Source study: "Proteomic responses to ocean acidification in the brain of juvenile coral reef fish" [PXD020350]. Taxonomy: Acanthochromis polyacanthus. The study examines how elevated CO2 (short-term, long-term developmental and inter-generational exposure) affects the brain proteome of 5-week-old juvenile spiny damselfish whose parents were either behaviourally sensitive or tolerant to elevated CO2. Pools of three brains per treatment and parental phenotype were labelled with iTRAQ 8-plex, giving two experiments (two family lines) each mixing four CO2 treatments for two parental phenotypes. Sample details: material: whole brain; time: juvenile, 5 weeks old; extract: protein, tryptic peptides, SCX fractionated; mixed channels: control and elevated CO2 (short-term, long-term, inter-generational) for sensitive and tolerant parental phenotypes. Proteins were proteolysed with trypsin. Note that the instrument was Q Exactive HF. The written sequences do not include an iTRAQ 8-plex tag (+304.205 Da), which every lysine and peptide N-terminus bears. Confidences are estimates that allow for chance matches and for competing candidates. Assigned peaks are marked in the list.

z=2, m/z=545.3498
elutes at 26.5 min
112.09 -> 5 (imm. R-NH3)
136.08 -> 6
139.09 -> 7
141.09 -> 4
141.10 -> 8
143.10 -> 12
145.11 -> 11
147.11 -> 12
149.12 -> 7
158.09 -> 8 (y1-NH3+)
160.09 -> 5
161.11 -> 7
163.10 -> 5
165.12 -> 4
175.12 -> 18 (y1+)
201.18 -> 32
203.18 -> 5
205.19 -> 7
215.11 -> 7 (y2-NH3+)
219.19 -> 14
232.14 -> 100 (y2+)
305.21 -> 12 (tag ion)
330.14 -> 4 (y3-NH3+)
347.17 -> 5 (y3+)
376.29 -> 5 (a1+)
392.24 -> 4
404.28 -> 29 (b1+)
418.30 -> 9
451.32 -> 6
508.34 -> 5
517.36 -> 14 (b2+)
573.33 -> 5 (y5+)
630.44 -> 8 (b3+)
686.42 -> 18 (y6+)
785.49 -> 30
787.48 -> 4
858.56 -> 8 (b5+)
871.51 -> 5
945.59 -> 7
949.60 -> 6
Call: VLLLDGR 0.99
Modifications: only the fixed ones; Elemental formula: C42[13C]7H88N13[15N]O13; Cleavages seen: 6 of 6; Species: Acanthochromis polyacanthus; Neutral mass: 1088.685 Da; Residues the ladder does not order: none